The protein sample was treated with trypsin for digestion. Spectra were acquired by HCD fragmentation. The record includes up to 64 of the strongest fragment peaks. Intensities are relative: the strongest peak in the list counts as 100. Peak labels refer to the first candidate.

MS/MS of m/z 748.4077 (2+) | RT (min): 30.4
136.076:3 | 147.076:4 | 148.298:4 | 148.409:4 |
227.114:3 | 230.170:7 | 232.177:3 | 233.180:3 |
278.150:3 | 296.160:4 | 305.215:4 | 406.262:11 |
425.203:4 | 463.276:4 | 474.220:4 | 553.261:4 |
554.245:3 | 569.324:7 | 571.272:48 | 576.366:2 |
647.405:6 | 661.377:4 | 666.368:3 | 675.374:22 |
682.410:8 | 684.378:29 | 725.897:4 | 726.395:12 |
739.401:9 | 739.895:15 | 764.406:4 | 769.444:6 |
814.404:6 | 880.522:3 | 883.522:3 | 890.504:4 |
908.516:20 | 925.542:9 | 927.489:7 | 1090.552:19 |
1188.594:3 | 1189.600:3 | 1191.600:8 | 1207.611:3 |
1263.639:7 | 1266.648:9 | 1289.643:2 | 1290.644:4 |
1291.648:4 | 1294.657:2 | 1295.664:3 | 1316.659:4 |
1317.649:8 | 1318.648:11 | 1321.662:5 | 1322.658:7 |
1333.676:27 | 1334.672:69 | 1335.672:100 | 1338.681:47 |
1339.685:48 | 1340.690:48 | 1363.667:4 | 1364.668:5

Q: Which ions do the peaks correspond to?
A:
147.076 → y1
474.220 → y4
571.272 → y5
814.404 → y7
927.489 → y8
1090.552 → y9
406.262 → b1
569.324 → b2
682.410 → b3
769.444 → b4
925.542 → b5
463.276 → b5^2+
675.374 → b9^2+
553.261 → y5-H2O
554.245 → y5-NH3
908.516 → b5-NH3
666.368 → b9-H2O^2+
739.401 → prec-H2O^2+
739.895 → prec-NH3^2+
278.150 → PPT-H2O internal
296.160 → PPT internal
425.203 → PPTE internal
136.076 → immonium Y
305.215 → intact tag

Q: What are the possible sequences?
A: [TMTpro]-TYLSRPPTEQ
Reliability: confident, 99%

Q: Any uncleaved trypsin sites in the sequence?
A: It has none.

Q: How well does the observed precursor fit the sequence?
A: Against the calculated m/z of 748.4074, the error is +0.4 ppm.

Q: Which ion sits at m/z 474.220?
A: Peak m/z 474.220 -> y4: the last 4 residues (PTEQ), charge 1+.